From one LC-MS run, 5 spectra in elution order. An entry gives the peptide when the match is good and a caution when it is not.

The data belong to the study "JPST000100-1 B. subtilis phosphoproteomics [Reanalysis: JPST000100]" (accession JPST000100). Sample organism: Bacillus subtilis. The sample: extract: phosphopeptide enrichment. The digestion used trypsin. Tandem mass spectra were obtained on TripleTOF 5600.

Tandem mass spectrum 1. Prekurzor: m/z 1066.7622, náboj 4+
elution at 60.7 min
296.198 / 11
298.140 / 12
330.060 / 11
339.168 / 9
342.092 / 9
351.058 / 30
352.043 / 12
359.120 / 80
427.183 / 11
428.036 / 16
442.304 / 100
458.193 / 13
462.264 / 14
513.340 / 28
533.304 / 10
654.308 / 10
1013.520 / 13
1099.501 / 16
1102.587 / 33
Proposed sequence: NEDVTIVM[Oxidation]GVNEDQFDAERHVIISNASC[Carbamidomethyl]TTNC[Carbamidomethyl]LAPVVK picked at isotope +2
Assignment confidence: tentative
Fragment matches: y4 = 442.304, b3 = 359.120, y10 = 1102.587, y5 = 513.340, b4 = 458.193, internal PVV = 296.198, b6-H2O = 654.308, b3-NH3 = 342.092

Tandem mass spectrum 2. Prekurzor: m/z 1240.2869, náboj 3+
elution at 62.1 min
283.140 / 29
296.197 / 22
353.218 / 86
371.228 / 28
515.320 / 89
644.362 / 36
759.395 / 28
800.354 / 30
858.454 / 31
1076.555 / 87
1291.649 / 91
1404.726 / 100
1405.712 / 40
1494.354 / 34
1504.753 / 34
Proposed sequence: VLKSAIANAEHNYEM[Oxidation]DANNLVISQAFVDEGPTLK picked at isotope +1
Assignment confidence: tentative
Not ruled out: VLKSAIANAEHNYEM[Oxidation]DANN[Deamidated]LVISQAFVDEGPTLK (speculative)
The 1 Da shift has two readings: isotope or deamidation.
Fragment matches, assuming the first: y13 = 1404.726, y12 = 1291.649, y5 = 515.320, y10 = 1076.555, y6 = 644.362, y8 = 858.454, y7 = 759.395

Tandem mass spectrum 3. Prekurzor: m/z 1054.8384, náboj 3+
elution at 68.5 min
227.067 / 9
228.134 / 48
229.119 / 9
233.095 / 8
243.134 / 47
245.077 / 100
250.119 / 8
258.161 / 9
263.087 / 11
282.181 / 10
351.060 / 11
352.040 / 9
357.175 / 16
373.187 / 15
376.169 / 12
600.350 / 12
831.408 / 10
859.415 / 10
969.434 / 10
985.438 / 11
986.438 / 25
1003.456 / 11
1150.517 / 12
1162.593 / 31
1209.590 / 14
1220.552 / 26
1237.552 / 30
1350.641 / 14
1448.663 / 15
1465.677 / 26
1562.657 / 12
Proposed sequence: QSGLGREMGSYALDNYTEVKSVWVNLED picked at isotope +2
Assignment confidence: fair
Not ruled out: QSGLGREMGSYALDNYTEVKSVWVN[Deamidated]LED picked at isotope +1 (speculative)
The 1 Da shift has two readings: isotope or deamidation.
Fragment matches, assuming the first: y2-H2O = 245.077, internal NL = 228.134, internal LE = 243.134, b12 = 1237.552, b14 = 1465.677, b12-NH3 = 1220.552, b10-NH3 = 986.438, internal NLE = 357.175, internal SVW = 373.187, b14-NH3 = 1448.663, b13 = 1350.641, y3 = 376.169, b10-H2O = 985.438, y2 = 263.087, b10 = 1003.456, b8 = 859.415, a8 = 831.408, internal LD = 229.119

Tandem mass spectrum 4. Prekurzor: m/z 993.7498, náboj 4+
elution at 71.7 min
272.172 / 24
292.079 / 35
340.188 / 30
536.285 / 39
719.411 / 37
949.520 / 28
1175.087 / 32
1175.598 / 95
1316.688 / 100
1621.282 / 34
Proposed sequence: MC[Carbamidomethyl]PIETPEGPNIGLINSLSSYAKVNRFGFIETPYR picked at isotope +1
Assignment confidence: speculative
Not ruled out: MC[Carbamidomethyl]PIETPEGPN[Deamidated]IGLINSLSSYAKVNRFGFIETPYR (speculative); MC[Carbamidomethyl]PIETPEGPNIGLIN[Deamidated]SLSSYAKVNRFGFIETPYR (speculative); MC[Carbamidomethyl]PIETPEGPNIGLINSLSSYAKVN[Deamidated]RFGFIETPYR (speculative)
The 1 Da shift has two readings: isotope or deamidation.
Fragment matches, assuming the first: y23^2 = 1316.688, y20^2 M+1 = 1175.598, y4 = 536.285, b2 = 292.079, y20^2 = 1175.087, internal PIE = 340.188

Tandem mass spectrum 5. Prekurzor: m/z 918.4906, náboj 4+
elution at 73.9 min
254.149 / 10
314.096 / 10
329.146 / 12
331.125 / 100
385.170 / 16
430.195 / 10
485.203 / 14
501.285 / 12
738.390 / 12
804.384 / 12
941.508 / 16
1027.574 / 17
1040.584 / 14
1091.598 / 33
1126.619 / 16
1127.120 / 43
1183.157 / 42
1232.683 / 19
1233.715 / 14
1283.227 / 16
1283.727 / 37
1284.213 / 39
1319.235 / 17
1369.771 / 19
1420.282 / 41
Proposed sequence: TNDVAGDGTTTATVLAQAMIREGLKNVTAGANPVGVR picked at isotope +2
Assignment confidence: tentative
Not ruled out: TNDVAGDGTTTATVLAQAMIREGLKN[Deamidated]VTAGANPVGVR picked at isotope +1 (speculative)
The 1 Da shift has two readings: isotope or deamidation.
Fragment matches, assuming the first: b3 = 331.125, y22^2 M+1 = 1127.120, y23^2 = 1183.157, y25^2 M+1 = 1283.727, y24^2 = 1232.683, y25^2 = 1283.227, y10 = 941.508, y22^2 = 1126.619, y11 = 1040.584, internal NDV = 329.146, b4 = 430.195, internal PVG = 254.149, b3-NH3 = 314.096